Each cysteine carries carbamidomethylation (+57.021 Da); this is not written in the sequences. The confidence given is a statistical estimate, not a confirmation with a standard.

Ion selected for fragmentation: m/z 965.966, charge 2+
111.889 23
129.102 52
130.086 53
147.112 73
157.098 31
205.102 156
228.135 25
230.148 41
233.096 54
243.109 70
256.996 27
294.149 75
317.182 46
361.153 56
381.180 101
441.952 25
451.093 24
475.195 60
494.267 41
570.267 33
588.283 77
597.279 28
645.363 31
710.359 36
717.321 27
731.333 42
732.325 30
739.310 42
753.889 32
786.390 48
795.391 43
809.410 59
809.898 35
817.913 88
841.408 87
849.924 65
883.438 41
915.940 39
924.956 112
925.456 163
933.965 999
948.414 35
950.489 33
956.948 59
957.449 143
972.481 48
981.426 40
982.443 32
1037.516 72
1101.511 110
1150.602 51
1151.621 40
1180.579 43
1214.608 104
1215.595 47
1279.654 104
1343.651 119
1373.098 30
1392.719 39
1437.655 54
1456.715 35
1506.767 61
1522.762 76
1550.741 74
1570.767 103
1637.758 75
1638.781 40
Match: TMQNLEIELQSQLSM[+15.9949]K with a sodium ion in place of a proton (+21.982 Da); the site is not settled
Reliability: 90%
Precursor neutral mass: 1929.917 Da
Ion assignments:
147.112 → y1
294.149 → y2
381.180 → y3
494.267 → y4
950.489 → y8
1101.511 → y9
1214.608 → y10
1343.651 → y11
1456.715 → y12
1570.767 → y13
849.924 → y14++
233.096 → b2
361.153 → b3
475.195 → b4
588.283 → b5
717.321 → b6
981.426 → b8
1437.655 → b12
1550.741 → b13
1637.758 → b14
129.102 → y1-H2O
130.086 → y1-NH3
230.148 → y2-CH4SO
317.182 → y3-CH4SO
1037.516 → y9-CH4SO
1150.602 → y10-CH4SO
1279.654 → y11-CH4SO
1506.767 → y13-CH4SO
841.408 → y14-NH3++
570.267 → b5-H2O
205.102 → a2
933.965 → precursor-CH4SO++
956.948 → precursor-H2O++
957.449 → precursor-NH3++

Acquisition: The sample derives from Homo sapiens. The enzyme used for digestion was trypsin. Spectra were recorded on Orbitrap Exploris 480 using HCD fragmentation.